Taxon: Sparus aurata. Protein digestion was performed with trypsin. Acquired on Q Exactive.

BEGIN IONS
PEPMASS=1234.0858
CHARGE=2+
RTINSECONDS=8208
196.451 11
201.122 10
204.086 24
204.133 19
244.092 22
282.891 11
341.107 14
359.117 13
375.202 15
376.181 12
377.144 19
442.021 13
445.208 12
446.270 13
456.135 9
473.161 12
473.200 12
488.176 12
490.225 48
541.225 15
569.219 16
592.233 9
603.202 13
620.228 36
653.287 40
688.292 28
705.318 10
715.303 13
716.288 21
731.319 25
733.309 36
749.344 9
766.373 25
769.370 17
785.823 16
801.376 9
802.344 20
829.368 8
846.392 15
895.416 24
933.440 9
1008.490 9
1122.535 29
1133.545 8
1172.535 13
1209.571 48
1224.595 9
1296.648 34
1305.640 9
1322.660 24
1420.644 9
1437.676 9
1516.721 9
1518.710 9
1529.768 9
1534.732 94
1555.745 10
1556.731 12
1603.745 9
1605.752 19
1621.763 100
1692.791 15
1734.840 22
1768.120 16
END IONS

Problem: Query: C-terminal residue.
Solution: It is lysine (K).

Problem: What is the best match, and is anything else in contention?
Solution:
1. IDQDNFISPDISGGIELYNGDGK, probability 99%

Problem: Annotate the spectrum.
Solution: a2 = 201.122 | y2 = 204.133 | internal DQ = 244.092 | internal DQD = 359.117 | internal NFI = 375.202 | y4 = 376.181 | internal DNF = 377.144 | internal DQDN = 473.161 | y5-17 = 473.200 | y5 = 490.225 | b5-17 = 569.219 | y6 = 653.287 | a6 = 705.318 | b6-18 = 715.303 | b6-17 = 716.288 | b6 = 733.309 | y7-17 = 749.344 | y7 = 766.373 | b7-17 = 829.368 | b7 = 846.392 | y8 = 895.416 | b8 = 933.440 | y9 = 1008.490 | y11 = 1122.535 | y12 = 1209.571 | y13-17 = 1305.640 | y13 = 1322.660 | y14-17 = 1420.644 | y14 = 1437.676 | y15-18 = 1516.721 | y15 = 1534.732 | b15-17 = 1555.745 | y16-18 = 1603.745 | y16 = 1621.763 | y17 = 1734.840

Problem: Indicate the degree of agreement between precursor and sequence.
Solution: Expected m/z 1234.0848; deviation +0.8 ppm.